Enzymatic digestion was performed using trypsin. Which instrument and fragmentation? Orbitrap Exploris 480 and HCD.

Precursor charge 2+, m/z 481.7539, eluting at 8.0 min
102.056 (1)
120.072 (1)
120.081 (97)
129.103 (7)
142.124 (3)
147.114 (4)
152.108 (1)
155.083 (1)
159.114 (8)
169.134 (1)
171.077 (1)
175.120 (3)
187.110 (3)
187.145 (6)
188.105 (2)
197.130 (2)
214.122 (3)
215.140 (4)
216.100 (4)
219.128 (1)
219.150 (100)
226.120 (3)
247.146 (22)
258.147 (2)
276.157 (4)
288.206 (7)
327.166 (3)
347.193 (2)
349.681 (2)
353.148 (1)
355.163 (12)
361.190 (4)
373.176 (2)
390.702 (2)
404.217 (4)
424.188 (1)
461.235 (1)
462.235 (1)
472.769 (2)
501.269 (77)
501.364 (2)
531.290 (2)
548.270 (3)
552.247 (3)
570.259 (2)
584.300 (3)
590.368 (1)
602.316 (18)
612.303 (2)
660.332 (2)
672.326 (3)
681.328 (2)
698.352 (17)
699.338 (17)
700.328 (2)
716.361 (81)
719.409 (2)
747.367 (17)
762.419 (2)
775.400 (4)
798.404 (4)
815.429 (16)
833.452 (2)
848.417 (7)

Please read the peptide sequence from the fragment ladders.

Precursor: m/z 481.7539; charge: 2+; neutral mass: 961.493 Da.

In the y series, reading runs from the C-terminus and begins at water plus a proton (19.018):
y1 147.114: +128.096 = K
y2 276.157: +129.043 = E
y3 347.193: +71.036 = A
y4 404.217: +57.024 = G
y5 501.269: +97.052 = P
y6 602.316: +101.047 = T
y7 716.361: +114.045 = N
y8 815.429: +99.068 = V
Spacing between the final y ion and MH+: 147.07 = F

Take a proton (1.007) as the start and read the b series from the N-terminus:
b2 247.146: +246.139 = maybe F + V; order not shown
b3 361.190: +114.044 = N
b4 462.235: +101.045 = T

Match: FVNTPGAEK, calculated mass 961.487 Da.

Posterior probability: 0.99
Ions assigned: 147.114: y_1, 276.157: y_2, 347.193: y_3, 404.217: y_4, 501.269: y_5, 602.316: y_6, 716.361: y_7, 815.429: y_8, 247.146: b_2, 361.190: b_3, 462.235: b_4, 129.103: y_1-H2O, 258.147: y_2-H2O, 584.300: y_6-H2O, 698.352: y_7-H2O, 699.338: y_7-NH3, 349.681: y_7-H2O 2+, 798.404: y_8-NH3, 219.150: a_2, 155.083: int(PG), 188.105: int(NT-CO), 214.122: int(VN), 216.100: int(NT), 226.120: int(PGA), 327.166: int(TPGA), 355.163: int(PGAE), 102.056: imm(E), 120.081: imm(F)